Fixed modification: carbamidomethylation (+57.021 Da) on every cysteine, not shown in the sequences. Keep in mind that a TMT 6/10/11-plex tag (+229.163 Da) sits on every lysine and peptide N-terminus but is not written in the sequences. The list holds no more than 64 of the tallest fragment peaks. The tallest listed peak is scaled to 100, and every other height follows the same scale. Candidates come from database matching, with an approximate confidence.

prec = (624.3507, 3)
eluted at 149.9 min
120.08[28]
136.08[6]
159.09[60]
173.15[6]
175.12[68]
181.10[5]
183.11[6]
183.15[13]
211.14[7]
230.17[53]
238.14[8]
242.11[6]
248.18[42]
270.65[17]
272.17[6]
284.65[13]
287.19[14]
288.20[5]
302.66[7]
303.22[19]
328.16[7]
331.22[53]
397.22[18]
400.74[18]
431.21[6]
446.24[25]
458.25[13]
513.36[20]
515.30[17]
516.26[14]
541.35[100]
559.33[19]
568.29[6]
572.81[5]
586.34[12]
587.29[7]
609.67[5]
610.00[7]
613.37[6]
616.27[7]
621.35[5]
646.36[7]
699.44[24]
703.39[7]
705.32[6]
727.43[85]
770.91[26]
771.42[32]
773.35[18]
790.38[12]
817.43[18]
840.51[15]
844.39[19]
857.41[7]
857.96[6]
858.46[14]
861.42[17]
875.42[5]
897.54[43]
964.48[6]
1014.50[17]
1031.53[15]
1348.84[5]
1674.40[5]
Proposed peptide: TPLWIGLAGEEGSRR - 99%
Chemical formula: C80[13C]4H136N23[15N]O24 | Mass error: +2.1 ppm | Intensity explained: 67% | Source protein: C-type mannose receptor 2 (MRC2, Q9UBG0) | Species: Homo sapiens | Measured neutral mass: 1870.030 Da
Identified fragments:
  159.09 imm W
  175.12 y1
  183.15 int. PL-CO
  211.14 int. PL
  230.17 tag ion
  238.14 y4(2+)
  302.66 y5(2+)
  303.22 a1
  331.22 b1
  397.22 int. PLW
  431.21 y8(2+)
  458.25 y4-NH3
  513.36 a3
  516.26 y10(2+)
  541.35 b3
  572.81 y11(2+)
  587.29 y5-NH3
  699.44 a4
  727.43 b4
  770.91 y14(2+)
  771.42 y14(2+)+i
  773.35 y7-NH3
  790.38 y7
  844.39 y8-NH3
  861.42 y8
  897.54 b6
  1014.50 y10-NH3
  1031.53 y10

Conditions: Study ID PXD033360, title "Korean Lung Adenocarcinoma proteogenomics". Species sampled: Homo sapiens. Recorded for this sample: material: lung tissue; clinical group: never-smoker lung adenocarcinoma without EGFR or ALK alteration; extract: tryptic peptides, high-pH reversed-phase fraction, global proteome; fraction: 17. The proteins had been digested by trypsin. Acquired on Q Exactive with HCD.